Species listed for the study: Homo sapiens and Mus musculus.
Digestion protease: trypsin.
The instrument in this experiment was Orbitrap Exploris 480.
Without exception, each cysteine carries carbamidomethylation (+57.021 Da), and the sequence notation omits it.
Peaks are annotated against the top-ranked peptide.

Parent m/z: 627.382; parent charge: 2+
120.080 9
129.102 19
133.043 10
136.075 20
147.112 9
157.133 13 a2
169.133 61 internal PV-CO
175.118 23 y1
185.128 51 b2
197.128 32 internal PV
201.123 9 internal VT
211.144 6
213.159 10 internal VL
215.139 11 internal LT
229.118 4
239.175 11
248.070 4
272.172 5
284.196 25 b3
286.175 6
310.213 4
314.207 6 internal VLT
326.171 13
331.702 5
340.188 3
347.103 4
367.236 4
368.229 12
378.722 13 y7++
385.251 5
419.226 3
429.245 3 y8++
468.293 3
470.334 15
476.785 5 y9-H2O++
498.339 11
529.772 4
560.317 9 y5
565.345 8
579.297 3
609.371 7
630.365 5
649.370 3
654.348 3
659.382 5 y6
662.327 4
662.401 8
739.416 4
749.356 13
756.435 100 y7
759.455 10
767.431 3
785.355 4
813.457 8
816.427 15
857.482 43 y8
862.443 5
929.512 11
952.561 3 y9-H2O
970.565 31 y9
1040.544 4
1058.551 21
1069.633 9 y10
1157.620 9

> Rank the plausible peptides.
LAVLTPVTNVAR, probability 99%